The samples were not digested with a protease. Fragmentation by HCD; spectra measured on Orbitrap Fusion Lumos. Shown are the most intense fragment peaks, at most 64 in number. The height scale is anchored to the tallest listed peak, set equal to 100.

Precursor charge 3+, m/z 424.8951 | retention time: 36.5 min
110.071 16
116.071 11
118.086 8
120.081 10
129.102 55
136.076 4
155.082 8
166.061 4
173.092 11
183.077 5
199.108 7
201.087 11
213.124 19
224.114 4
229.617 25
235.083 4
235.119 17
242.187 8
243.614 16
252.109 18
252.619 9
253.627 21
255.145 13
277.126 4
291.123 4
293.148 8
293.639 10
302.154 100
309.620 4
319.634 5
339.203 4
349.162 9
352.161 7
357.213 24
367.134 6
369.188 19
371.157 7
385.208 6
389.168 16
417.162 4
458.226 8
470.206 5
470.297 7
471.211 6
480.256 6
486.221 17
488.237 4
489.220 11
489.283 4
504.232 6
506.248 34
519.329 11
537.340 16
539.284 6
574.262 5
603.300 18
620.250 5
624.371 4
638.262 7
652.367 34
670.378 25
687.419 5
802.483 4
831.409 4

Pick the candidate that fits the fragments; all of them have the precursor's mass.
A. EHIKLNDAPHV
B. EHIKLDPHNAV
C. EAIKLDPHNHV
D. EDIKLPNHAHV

C, i.e. EAIKLDPHNHV.

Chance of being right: 99%
Fragment assignments: 110.071 is immonium H; 118.086 is y1; 173.092 is a2; 183.077 is b2-18; 201.087 is b2; 213.124 is b4-17^2; 224.114 is internal-HN-28; 235.119 is internal-PH; 242.187 is internal-IK; 252.109 is internal-HN; 253.627 is y4^2; 255.145 is y2; 293.639 is y5-17^2; 302.154 is y5^2; 349.162 is internal-PHN; 352.161 is y3-17; 357.213 is internal-KLD; 369.188 is y3; 389.168 is internal-HNH; 470.297 is internal-IKLD; 480.256 is y8^2; 486.221 is internal-PHNH; 488.237 is y4-18; 489.220 is y4-17; 506.248 is y4; 537.340 is b5-18; 603.300 is y5; 652.367 is b6-18; 670.378 is b6; 831.409 is y7